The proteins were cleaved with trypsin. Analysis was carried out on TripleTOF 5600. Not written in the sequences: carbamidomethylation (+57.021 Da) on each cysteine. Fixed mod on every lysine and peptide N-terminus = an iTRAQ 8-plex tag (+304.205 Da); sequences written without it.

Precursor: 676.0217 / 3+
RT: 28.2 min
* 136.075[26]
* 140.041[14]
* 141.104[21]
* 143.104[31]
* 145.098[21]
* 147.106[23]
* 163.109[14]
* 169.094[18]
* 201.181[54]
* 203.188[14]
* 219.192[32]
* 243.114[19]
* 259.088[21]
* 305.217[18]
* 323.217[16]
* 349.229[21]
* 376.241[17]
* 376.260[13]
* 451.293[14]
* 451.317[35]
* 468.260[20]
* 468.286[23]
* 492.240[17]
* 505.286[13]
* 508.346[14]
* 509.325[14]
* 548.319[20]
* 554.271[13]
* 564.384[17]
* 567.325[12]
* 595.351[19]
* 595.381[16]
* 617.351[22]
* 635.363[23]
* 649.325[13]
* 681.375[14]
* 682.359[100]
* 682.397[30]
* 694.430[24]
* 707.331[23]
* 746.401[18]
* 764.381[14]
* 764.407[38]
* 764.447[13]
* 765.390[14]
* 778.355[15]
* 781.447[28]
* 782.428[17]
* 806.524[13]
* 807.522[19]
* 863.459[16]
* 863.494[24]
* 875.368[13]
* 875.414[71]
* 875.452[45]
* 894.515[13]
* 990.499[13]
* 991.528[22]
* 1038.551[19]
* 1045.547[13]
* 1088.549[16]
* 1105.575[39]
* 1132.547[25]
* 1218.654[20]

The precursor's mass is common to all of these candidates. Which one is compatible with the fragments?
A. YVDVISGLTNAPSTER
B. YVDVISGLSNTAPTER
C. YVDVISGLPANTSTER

The peptide is YVDVISGLPANTSTER (C). The matched b and y ions number 7 for A, 6 for B and 9 for C.

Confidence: confident
Fragment matches:
m/z 492.240: y4
m/z 707.331: y6
m/z 778.355: y7
m/z 875.414: y8
m/z 1045.547: y10
m/z 1132.547: y11
m/z 682.359: b3
m/z 781.447: b4
m/z 894.515: b5
m/z 1038.551: b7
m/z 136.075: imm Y
Probable co-eluting peptide: ATASEVQNLLVSGK, 3+, precursor 675.72. Ions: y1 451.317, b4 635.363, y4 694.430, b5 764.407, y5 807.522, b7 991.528, b8 1105.575, b9 1218.654